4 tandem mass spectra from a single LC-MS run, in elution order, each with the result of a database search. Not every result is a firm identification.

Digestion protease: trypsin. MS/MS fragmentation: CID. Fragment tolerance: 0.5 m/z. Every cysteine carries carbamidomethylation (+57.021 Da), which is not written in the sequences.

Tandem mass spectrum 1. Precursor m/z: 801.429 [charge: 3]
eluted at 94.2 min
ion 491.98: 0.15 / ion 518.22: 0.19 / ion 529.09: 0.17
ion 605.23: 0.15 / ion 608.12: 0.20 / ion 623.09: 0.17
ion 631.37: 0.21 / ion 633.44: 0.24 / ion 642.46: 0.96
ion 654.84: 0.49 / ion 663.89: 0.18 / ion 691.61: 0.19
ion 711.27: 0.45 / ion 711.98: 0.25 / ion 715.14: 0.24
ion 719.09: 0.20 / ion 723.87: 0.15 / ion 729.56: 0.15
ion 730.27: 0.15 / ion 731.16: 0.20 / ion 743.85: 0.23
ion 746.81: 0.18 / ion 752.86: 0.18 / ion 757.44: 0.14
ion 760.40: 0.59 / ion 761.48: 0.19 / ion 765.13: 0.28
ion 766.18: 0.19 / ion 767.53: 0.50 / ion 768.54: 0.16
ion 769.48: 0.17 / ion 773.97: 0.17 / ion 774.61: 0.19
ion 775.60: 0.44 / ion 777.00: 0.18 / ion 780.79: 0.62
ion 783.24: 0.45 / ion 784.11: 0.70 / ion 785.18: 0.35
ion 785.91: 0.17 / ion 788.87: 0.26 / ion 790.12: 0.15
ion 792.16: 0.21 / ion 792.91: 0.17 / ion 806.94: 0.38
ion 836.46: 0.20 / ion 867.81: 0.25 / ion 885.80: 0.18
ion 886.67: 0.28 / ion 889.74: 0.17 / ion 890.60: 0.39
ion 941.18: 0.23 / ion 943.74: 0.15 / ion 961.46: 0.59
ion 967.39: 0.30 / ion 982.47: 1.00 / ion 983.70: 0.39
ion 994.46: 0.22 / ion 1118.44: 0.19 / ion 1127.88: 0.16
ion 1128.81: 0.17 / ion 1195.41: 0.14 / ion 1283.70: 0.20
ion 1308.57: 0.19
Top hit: ATVYSTPIGDLPVDLEVIEELK picked at isotope +1
Conf.: 0.90
Other contenders: none in contention
Fragment assignments:
ion 491.98: 0.15 "?" / ion 518.22: 0.19 "y4" / ion 529.09: 0.17 "?"
ion 605.23: 0.15 "b6-H2O" / ion 608.12: 0.20 "?" / ion 623.09: 0.17 "?"
ion 631.37: 0.21 "y5" / ion 633.44: 0.24 "?" / ion 642.46: 0.96 "y11^2"
ion 654.84: 0.49 "?" / ion 663.89: 0.18 "?" / ion 691.61: 0.19 "?"
ion 711.27: 0.45 "?" / ion 711.98: 0.25 "?" / ion 715.14: 0.24 "?"
ion 719.09: 0.20 "?" / ion 723.87: 0.15 "?" / ion 729.56: 0.15 "?"
ion 730.27: 0.15 "y6" / ion 731.16: 0.20 "?" / ion 743.85: 0.23 "?"
ion 746.81: 0.18 "?" / ion 752.86: 0.18 "?" / ion 757.44: 0.14 "?"
ion 760.40: 0.59 "?" / ion 761.48: 0.19 "?" / ion 765.13: 0.28 "?"
ion 766.18: 0.19 "?" / ion 767.53: 0.50 "?" / ion 768.54: 0.16 "?"
ion 769.48: 0.17 "?" / ion 773.97: 0.17 "?" / ion 774.61: 0.19 "?"
ion 775.60: 0.44 "?" / ion 777.00: 0.18 "?" / ion 780.79: 0.62 "?"
ion 783.24: 0.45 "?" / ion 784.11: 0.70 "?" / ion 785.18: 0.35 "?"
ion 785.91: 0.17 "?" / ion 788.87: 0.26 "?" / ion 790.12: 0.15 "?"
ion 792.16: 0.21 "?" / ion 792.91: 0.17 "?" / ion 806.94: 0.38 "?"
ion 836.46: 0.20 "b16^2" / ion 867.81: 0.25 "?" / ion 885.80: 0.18 "?"
ion 886.67: 0.28 "?" / ion 889.74: 0.17 "?" / ion 890.60: 0.39 "?"
ion 941.18: 0.23 "?" / ion 943.74: 0.15 "?" / ion 961.46: 0.59 "?"
ion 967.39: 0.30 "?" / ion 982.47: 1.00 "?" / ion 983.70: 0.39 "?"
ion 994.46: 0.22 "?" / ion 1118.44: 0.19 "b11" / ion 1127.88: 0.16 "?"
ion 1128.81: 0.17 "?" / ion 1195.41: 0.14 "?" / ion 1283.70: 0.20 "y11"
ion 1308.57: 0.19 "?"

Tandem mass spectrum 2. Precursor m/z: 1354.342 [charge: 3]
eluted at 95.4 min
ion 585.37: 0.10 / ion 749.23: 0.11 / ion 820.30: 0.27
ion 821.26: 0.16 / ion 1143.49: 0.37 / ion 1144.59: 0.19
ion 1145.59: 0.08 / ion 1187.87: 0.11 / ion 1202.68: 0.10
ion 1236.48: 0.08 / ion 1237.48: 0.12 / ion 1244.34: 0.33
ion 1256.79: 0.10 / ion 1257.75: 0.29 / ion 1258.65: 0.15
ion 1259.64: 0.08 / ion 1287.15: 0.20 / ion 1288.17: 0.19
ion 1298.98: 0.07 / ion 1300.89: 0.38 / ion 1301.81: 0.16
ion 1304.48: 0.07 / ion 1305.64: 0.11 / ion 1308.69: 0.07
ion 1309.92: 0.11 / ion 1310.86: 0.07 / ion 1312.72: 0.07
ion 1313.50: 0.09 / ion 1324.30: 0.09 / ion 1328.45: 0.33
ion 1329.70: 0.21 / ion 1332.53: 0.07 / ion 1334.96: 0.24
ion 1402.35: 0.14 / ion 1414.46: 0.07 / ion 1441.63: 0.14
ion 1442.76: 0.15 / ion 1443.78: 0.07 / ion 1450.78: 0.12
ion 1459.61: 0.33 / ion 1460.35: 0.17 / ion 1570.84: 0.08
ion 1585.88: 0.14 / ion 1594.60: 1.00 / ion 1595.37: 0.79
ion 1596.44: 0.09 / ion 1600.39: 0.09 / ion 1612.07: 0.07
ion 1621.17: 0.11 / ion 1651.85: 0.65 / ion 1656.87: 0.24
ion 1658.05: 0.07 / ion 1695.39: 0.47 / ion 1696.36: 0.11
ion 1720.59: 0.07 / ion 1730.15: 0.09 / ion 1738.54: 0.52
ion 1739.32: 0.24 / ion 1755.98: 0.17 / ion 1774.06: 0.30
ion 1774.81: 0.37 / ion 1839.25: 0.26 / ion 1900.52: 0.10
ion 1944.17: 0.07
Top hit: AELAEASSNPETFLLDALHSSGYSGALAN(deam)PLIASEASISR
Conf.: 0.80
Other contenders: none in contention
Fragment assignments:
ion 585.37: 0.10 "b6" / ion 749.23: 0.11 "y7" / ion 820.30: 0.27 "y8"
ion 821.26: 0.16 "y8 M+1" / ion 1143.49: 0.37 "y11" / ion 1144.59: 0.19 "y11 M+1"
ion 1145.59: 0.08 "?" / ion 1187.87: 0.11 "?" / ion 1202.68: 0.10 "b23^2"
ion 1236.48: 0.08 "?" / ion 1237.48: 0.12 "b24-NH3^2 or b24-H2O^2" / ion 1244.34: 0.33 "y25^2"
ion 1256.79: 0.10 "?" / ion 1257.75: 0.29 "?" / ion 1258.65: 0.15 "?"
ion 1259.64: 0.08 "?" / ion 1287.15: 0.20 "?" / ion 1288.17: 0.19 "?"
ion 1298.98: 0.07 "?" / ion 1300.89: 0.38 "y26^2" / ion 1301.81: 0.16 "?"
ion 1304.48: 0.07 "?" / ion 1305.64: 0.11 "?" / ion 1308.69: 0.07 "?"
ion 1309.92: 0.11 "b26^2" / ion 1310.86: 0.07 "?" / ion 1312.72: 0.07 "y13-NH3"
ion 1313.50: 0.09 "?" / ion 1324.30: 0.09 "?" / ion 1328.45: 0.33 "?"
ion 1329.70: 0.21 "y13" / ion 1332.53: 0.07 "?" / ion 1334.96: 0.24 "?"
ion 1402.35: 0.14 "b28^2" / ion 1414.46: 0.07 "?" / ion 1441.63: 0.14 "?"
ion 1442.76: 0.15 "y14" / ion 1443.78: 0.07 "y14 M+1" / ion 1450.78: 0.12 "b29-H2O^2"
ion 1459.61: 0.33 "b29^2" / ion 1460.35: 0.17 "?" / ion 1570.84: 0.08 "y16"
ion 1585.88: 0.14 "y31-H2O^2" / ion 1594.60: 1.00 "y31^2" / ion 1595.37: 0.79 "?"
ion 1596.44: 0.09 "?" / ion 1600.39: 0.09 "?" / ion 1612.07: 0.07 "b32-H2O^2"
ion 1621.17: 0.11 "b32^2" / ion 1651.85: 0.65 "y32^2" / ion 1656.87: 0.24 "b33^2"
ion 1658.05: 0.07 "?" / ion 1695.39: 0.47 "y33^2" / ion 1696.36: 0.11 "?"
ion 1720.59: 0.07 "?" / ion 1730.15: 0.09 "?" / ion 1738.54: 0.52 "y34^2"
ion 1739.32: 0.24 "?" / ion 1755.98: 0.17 "b35-H2O^2" / ion 1774.06: 0.30 "?"
ion 1774.81: 0.37 "y35^2" / ion 1839.25: 0.26 "y36^2" / ion 1900.52: 0.10 "b38^2"
ion 1944.17: 0.07 "b39^2"

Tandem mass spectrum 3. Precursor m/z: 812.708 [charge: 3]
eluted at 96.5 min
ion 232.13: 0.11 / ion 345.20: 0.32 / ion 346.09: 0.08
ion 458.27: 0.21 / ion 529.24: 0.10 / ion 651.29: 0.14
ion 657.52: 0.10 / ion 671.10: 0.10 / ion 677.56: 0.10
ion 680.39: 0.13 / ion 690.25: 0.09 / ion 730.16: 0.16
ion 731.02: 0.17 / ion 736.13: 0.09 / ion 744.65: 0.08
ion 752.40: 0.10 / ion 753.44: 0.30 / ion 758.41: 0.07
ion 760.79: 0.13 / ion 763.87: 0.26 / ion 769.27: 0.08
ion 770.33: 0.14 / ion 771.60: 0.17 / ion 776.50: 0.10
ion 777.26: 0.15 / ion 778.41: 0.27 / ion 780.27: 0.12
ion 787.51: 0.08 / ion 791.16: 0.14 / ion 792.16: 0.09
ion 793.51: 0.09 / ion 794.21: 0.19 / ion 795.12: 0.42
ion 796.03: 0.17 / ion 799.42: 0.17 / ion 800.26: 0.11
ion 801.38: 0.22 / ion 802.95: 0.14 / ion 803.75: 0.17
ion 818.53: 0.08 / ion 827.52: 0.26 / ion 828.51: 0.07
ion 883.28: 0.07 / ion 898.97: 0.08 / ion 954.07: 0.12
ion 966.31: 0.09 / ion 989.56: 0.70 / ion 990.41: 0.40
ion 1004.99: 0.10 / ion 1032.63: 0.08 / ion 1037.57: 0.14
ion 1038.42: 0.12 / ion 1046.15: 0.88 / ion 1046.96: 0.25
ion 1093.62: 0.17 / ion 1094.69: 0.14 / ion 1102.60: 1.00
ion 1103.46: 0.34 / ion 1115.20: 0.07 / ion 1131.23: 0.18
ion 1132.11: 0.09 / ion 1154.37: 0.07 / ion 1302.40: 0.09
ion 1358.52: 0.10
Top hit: ADFGNYNDDAAFGFLCQALLGR picked at isotope +1
Conf.: 0.90
Other contenders: none in contention
Fragment assignments:
ion 232.13: 0.11 "y2" / ion 345.20: 0.32 "y3" / ion 346.09: 0.08 "?"
ion 458.27: 0.21 "y4" / ion 529.24: 0.10 "y5" / ion 651.29: 0.14 "b12^2 or b6-NH3"
ion 657.52: 0.10 "y6" / ion 671.10: 0.10 "?" / ion 677.56: 0.10 "?"
ion 680.39: 0.13 "?" / ion 690.25: 0.09 "?" / ion 730.16: 0.16 "?"
ion 731.02: 0.17 "?" / ion 736.13: 0.09 "?" / ion 744.65: 0.08 "?"
ion 752.40: 0.10 "?" / ion 753.44: 0.30 "b14^2" / ion 758.41: 0.07 "?"
ion 760.79: 0.13 "?" / ion 763.87: 0.26 "?" / ion 769.27: 0.08 "?"
ion 770.33: 0.14 "y14^2" / ion 771.60: 0.17 "?" / ion 776.50: 0.10 "?"
ion 777.26: 0.15 "?" / ion 778.41: 0.27 "?" / ion 780.27: 0.12 "?"
ion 787.51: 0.08 "?" / ion 791.16: 0.14 "?" / ion 792.16: 0.09 "?"
ion 793.51: 0.09 "?" / ion 794.21: 0.19 "?" / ion 795.12: 0.42 "?"
ion 796.03: 0.17 "?" / ion 799.42: 0.17 "y7-H2O" / ion 800.26: 0.11 "y7-H2O M+1"
ion 801.38: 0.22 "?" / ion 802.95: 0.14 "?" / ion 803.75: 0.17 "?"
ion 818.53: 0.08 "y15-H2O^2" / ion 827.52: 0.26 "y15^2" / ion 828.51: 0.07 "?"
ion 883.28: 0.07 "?" / ion 898.97: 0.08 "?" / ion 954.07: 0.12 "b17^2"
ion 966.31: 0.09 "y17^2" / ion 989.56: 0.70 "b18^2" / ion 990.41: 0.40 "?"
ion 1004.99: 0.10 "?" / ion 1032.63: 0.08 "?" / ion 1037.57: 0.14 "?"
ion 1038.42: 0.12 "?" / ion 1046.15: 0.88 "b19^2" / ion 1046.96: 0.25 "?"
ion 1093.62: 0.17 "b20-H2O^2" / ion 1094.69: 0.14 "?" / ion 1102.60: 1.00 "b20^2"
ion 1103.46: 0.34 "?" / ion 1115.20: 0.07 "?" / ion 1131.23: 0.18 "b21^2"
ion 1132.11: 0.09 "?" / ion 1154.37: 0.07 "b11" / ion 1302.40: 0.09 "?"
ion 1358.52: 0.10 "b13"

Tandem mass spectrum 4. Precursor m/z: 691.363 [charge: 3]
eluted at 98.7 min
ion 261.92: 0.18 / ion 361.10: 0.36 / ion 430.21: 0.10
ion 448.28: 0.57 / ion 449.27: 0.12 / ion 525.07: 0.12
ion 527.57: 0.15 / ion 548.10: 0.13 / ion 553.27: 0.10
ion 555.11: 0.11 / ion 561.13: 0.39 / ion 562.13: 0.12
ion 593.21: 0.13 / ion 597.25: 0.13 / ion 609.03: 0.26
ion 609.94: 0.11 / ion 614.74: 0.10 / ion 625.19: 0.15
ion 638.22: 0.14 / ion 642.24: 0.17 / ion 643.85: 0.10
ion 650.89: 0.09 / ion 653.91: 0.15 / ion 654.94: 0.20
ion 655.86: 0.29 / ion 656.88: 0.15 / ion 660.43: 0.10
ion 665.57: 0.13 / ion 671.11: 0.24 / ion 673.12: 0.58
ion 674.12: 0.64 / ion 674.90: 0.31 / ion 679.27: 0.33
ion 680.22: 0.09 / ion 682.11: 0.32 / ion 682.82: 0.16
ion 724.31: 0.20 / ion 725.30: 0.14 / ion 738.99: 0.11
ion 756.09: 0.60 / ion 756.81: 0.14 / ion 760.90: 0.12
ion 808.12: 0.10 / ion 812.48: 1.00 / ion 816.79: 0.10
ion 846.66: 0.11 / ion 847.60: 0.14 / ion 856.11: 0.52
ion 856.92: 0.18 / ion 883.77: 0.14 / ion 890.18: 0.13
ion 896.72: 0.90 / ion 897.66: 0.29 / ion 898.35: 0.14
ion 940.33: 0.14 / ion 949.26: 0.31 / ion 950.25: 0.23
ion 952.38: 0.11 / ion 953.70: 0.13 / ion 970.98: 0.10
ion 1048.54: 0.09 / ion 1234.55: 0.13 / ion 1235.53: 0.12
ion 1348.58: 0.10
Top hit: YIFEPIDGLADLYLSVSR picked at isotope +1
Conf.: 0.99
Other contenders: none in contention
Fragment assignments:
ion 261.92: 0.18 "y2" / ion 361.10: 0.36 "y3" / ion 430.21: 0.10 "y4-H2O"
ion 448.28: 0.57 "y4" / ion 449.27: 0.12 "y4 M+1" / ion 525.07: 0.12 "b9^2 or a4"
ion 527.57: 0.15 "?" / ion 548.10: 0.13 "?" / ion 553.27: 0.10 "b4"
ion 555.11: 0.11 "?" / ion 561.13: 0.39 "y5" / ion 562.13: 0.12 "y5 M+1"
ion 593.21: 0.13 "?" / ion 597.25: 0.13 "y11^2" / ion 609.03: 0.26 "?"
ion 609.94: 0.11 "?" / ion 614.74: 0.10 "?" / ion 625.19: 0.15 "?"
ion 638.22: 0.14 "?" / ion 642.24: 0.17 "?" / ion 643.85: 0.10 "?"
ion 650.89: 0.09 "?" / ion 653.91: 0.15 "?" / ion 654.94: 0.20 "y12^2"
ion 655.86: 0.29 "?" / ion 656.88: 0.15 "?" / ion 660.43: 0.10 "?"
ion 665.57: 0.13 "?" / ion 671.11: 0.24 "?" / ion 673.12: 0.58 "?"
ion 674.12: 0.64 "b12^2" / ion 674.90: 0.31 "?" / ion 679.27: 0.33 "?"
ion 680.22: 0.09 "?" / ion 682.11: 0.32 "?" / ion 682.82: 0.16 "?"
ion 724.31: 0.20 "y6" / ion 725.30: 0.14 "?" / ion 738.99: 0.11 "?"
ion 756.09: 0.60 "b13^2" / ion 756.81: 0.14 "?" / ion 760.90: 0.12 "?"
ion 808.12: 0.10 "?" / ion 812.48: 1.00 "b14^2" / ion 816.79: 0.10 "?"
ion 846.66: 0.11 "?" / ion 847.60: 0.14 "?" / ion 856.11: 0.52 "b15^2"
ion 856.92: 0.18 "?" / ion 883.77: 0.14 "?" / ion 890.18: 0.13 "?"
ion 896.72: 0.90 "b16-H2O^2" / ion 897.66: 0.29 "?" / ion 898.35: 0.14 "y16^2"
ion 940.33: 0.14 "?" / ion 949.26: 0.31 "b17^2" / ion 950.25: 0.23 "?"
ion 952.38: 0.11 "y8" / ion 953.70: 0.13 "?" / ion 970.98: 0.10 "?"
ion 1048.54: 0.09 "b9" / ion 1234.55: 0.13 "b11" / ion 1235.53: 0.12 "b11 M+1"
ion 1348.58: 0.10 "?"